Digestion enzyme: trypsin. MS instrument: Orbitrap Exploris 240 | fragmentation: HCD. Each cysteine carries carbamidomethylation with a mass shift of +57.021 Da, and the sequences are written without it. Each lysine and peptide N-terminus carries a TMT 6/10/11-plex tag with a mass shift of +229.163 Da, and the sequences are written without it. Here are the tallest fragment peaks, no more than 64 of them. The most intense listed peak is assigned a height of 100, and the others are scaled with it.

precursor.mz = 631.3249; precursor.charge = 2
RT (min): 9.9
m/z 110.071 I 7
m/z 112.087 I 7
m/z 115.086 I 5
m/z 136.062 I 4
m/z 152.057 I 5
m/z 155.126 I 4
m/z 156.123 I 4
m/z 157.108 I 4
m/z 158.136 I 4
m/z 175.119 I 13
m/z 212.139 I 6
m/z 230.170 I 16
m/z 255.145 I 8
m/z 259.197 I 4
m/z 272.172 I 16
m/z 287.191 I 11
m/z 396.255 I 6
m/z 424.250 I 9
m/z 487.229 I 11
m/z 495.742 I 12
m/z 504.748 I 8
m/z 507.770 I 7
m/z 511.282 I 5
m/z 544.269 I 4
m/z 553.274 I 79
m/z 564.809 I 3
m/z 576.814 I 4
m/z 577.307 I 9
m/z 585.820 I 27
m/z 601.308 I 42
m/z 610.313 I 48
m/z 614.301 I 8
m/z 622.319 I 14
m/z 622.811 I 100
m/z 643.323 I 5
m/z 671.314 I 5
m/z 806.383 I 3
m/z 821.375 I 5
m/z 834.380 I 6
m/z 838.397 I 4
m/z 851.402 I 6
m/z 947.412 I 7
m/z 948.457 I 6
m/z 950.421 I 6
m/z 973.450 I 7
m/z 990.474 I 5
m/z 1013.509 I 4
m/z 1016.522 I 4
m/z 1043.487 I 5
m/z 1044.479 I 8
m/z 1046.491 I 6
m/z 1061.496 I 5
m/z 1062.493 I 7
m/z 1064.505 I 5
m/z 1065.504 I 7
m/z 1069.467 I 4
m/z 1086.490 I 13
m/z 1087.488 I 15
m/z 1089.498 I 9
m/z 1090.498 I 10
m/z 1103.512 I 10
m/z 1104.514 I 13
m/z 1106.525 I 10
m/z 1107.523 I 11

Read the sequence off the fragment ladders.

Precursor record: m/z 631.3249 | charge 2+ | neutral mass 1260.635 Da.

Series: y; read from: C-terminus; start: water plus a proton (19.018):
y1 175.119: +156.101 = R
y2 272.172: +97.053 = P
y? 838.397: +566.225 = a gap of unknown composition
From the end of the y ladder to the whole peptide (MH+): 423.25 = a gap (could be G + H, after taking off the terminal +229.16, in either order)

For the b series, read from the N-terminus and start from a proton (1.007):
b1 287.191: +286.184 = G with the terminal +229.16
b2 424.250: +137.059 = H
b3 511.282: +87.032 = S
b4 671.314: +160.032 = C(+57.02)
b5 834.380: +163.066 = Y
b6 990.474: +156.094 = R
Difference between MH+ less water and the last b ion: 253.16 = a gap (could be P + R, in either order)

The assignment is GHSCYRPR, and calculation gives its mass as 1260.635 Da.

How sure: high
Labelled peaks:
110.071: imm H
112.087: imm R-NH3
157.108: y1-H2O
175.119: y1
230.170: whole tag
255.145: y2-NH3
259.197: a1
272.172: y2
287.191: b1
396.255: a2
424.250: b2
487.229: b6-NH3 2+
495.742: b6 2+
511.282: b3
544.269: b7 2+
622.319: precursor-H2O 2+
622.811: precursor-NH3 2+
671.314: b4
806.383: a5
821.375: y6-NH3
834.380: b5
838.397: y6
973.450: b6-NH3
990.474: b6